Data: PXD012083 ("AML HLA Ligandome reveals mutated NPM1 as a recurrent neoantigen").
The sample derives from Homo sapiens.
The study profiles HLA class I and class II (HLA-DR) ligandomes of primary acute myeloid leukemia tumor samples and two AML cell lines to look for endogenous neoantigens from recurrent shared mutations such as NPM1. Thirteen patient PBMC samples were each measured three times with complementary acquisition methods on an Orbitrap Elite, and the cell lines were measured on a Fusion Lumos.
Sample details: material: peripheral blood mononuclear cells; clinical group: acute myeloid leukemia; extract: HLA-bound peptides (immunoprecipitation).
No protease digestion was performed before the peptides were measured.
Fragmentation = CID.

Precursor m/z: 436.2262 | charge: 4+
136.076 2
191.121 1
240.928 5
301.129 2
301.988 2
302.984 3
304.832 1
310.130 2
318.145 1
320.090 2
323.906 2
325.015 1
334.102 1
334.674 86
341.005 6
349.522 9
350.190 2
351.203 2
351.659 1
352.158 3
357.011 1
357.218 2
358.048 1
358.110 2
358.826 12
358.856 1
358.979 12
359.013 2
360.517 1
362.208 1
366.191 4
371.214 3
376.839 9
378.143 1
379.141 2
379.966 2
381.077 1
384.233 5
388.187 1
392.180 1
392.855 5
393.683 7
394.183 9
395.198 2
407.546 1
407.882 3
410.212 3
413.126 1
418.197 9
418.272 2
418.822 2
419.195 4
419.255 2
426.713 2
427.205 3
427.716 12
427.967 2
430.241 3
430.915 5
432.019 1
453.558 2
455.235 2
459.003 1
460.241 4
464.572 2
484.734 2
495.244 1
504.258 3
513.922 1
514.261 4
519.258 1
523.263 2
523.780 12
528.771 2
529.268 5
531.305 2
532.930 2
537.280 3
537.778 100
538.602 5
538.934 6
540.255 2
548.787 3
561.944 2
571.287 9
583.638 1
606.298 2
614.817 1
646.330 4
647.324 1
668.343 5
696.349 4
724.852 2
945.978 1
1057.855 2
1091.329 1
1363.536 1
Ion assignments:
y3 +FGK 351.203
y4 +Y 514.261
y5 +G 571.287
y6 +P 668.343
y6 2+ 334.674
y8 2+ +YH 484.734
y9 2+ +K 548.787
y9 3+ 366.191
y10 2+ +D 606.298
y11 3+ +F 453.558
y13 3+ +IN 529.268
b3 +RIN 384.233
b4 +F 531.305
b5 +D 646.330
b8 2+ +KYH 537.778
b8 3+ 358.856
b10 2+ +PG 614.817
b10 3+ 410.212
b11 2+ +Y 696.349
b11 3+ 464.572
b7-H2O 2+ 460.241
b8-H2O 2+ 528.771
int YH 301.129
int PGY 318.145
imm(Y) 136.076
Candidate: RINFDKYHPGYFGK (very high)
Chemical formula: C83H116N22O20; Theoretical neutral mass: 1740.8736 Da; Mass error: +1.2 ppm; Bonds covered: 9 of 13; Species: Homo sapiens; Measured neutral mass: 1740.876 Da; Stretches of unproven order: I2-N3, Y7-H8, F12-K14